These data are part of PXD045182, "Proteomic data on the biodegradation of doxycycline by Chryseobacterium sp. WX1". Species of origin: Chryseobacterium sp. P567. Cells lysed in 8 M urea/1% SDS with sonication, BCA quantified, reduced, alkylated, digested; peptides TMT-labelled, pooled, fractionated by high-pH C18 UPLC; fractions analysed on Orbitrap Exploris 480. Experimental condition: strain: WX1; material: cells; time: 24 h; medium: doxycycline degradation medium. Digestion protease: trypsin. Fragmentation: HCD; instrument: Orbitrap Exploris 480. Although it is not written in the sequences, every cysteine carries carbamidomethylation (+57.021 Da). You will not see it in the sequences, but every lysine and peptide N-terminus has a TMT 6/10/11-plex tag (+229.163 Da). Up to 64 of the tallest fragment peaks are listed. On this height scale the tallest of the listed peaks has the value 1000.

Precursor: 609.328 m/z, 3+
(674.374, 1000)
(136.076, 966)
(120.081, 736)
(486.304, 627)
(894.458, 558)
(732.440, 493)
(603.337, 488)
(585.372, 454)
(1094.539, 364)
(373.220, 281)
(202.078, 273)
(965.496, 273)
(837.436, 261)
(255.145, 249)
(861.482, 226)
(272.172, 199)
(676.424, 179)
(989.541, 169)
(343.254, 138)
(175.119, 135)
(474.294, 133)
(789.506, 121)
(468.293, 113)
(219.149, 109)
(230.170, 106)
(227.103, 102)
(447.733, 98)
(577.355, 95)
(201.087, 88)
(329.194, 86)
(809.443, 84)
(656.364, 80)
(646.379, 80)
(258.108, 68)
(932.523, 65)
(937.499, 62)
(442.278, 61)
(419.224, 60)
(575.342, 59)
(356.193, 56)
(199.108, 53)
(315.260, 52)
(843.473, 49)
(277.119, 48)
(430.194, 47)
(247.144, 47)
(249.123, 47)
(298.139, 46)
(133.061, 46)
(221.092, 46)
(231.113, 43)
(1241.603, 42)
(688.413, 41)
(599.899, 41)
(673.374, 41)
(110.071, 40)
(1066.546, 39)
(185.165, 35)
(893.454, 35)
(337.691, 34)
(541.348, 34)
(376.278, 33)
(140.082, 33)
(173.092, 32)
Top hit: IMEAYGAEFVLTPR [99%]
Chemical formula: C81[13C]4H133N18[15N]O23S
Calculated monoisotopic mass: 1824.9647 Da
Intensity explained: 85%
Bonds covered: 13 of 13
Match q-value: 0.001
Order not fixed by the main ion series: none
Labelled peaks: 674.374 b4, 136.076 imm(Y), 120.081 imm(F), 486.304 y4, 894.458 b6, 732.440 y6, 603.337 b3, 585.372 y5, 1094.539 b8, 373.220 y3, 965.496 b7, 837.436 b5, 255.145 y2-NH3, 861.482 y7, 272.172 y2, 989.541 y9, 343.254 b1, 175.119 y1, 474.294 b2, 468.293 y4-H2O, 219.149 internal FV-CO, 230.170 whole tag, 201.087 internal EA, 809.443 a5, 656.364 b4-H2O, 646.379 a4, 258.108 internal GAE, 932.523 y8, 937.499 a7, 575.342 a3, 356.193 y3-NH3, 199.108 internal TP, 315.260 a1, 843.473 y7-H2O, 277.119 internal EF, 247.144 internal FV, 249.123 internal EF-CO, 221.092 internal YG, 1241.603 b9, 1066.546 a8, 173.092 internal EA-CO